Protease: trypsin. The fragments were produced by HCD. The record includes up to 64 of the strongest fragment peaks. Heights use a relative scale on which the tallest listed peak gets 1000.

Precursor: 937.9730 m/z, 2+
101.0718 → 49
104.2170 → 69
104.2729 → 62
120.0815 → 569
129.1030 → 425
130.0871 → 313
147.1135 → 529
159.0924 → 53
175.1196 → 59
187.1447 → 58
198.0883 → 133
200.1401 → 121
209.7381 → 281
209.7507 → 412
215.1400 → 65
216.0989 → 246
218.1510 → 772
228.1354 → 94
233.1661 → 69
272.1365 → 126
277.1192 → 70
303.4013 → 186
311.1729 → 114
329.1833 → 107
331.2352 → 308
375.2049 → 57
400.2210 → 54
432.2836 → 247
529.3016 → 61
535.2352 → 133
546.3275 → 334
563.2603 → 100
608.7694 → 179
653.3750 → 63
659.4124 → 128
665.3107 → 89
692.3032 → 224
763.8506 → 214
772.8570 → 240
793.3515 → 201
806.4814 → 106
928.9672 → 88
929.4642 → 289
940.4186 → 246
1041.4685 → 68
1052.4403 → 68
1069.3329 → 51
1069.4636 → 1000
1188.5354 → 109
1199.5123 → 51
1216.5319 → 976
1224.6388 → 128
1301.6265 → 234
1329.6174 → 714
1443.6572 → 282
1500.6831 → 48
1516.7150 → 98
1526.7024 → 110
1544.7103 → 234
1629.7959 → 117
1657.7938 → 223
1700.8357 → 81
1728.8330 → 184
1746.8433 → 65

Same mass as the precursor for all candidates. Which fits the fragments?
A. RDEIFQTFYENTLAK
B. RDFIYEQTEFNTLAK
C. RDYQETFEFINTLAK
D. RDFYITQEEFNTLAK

Option C: RDYQETFEFINTLAK.

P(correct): 0.99
Ion assignments:
immonium Q: 101.0718
immonium F: 120.0815
y1-H2O: 129.1030
y1-NH3: 130.0871
y1: 147.1135
internal TL-CO: 187.1447
internal NT-H2O: 198.0883
y2-H2O: 200.1401
internal TL: 215.1400
internal NT: 216.0989
y2: 218.1510
internal IN: 228.1354
b2: 272.1365
internal FE: 277.1192
internal INT-H2O: 311.1729
internal INT: 329.1833
y3: 331.2352
internal FIN: 375.2049
internal NTLA: 400.2210
y4: 432.2836
y5-NH3: 529.3016
b8²⁺: 535.2352
y5: 546.3275
b4: 563.2603
b9²⁺: 608.7694
y6: 659.4124
b10²⁺: 665.3107
b5: 692.3032
b12-H2O²⁺: 763.8506
b12²⁺: 772.8570
b6: 793.3515
y7: 806.4814
prec-H2O²⁺: 928.9672
prec-NH3²⁺: 929.4642
b7: 940.4186
a8: 1041.4685
b8-NH3: 1052.4403
b8: 1069.4636
a9: 1188.5354
b9-NH3: 1199.5123
b9: 1216.5319
a10: 1301.6265
b10: 1329.6174
b11: 1443.6572
a12: 1516.7150
b12-H2O: 1526.7024
b12: 1544.7103
a13: 1629.7959
b13: 1657.7938
y14-H2O: 1700.8357
b14: 1728.8330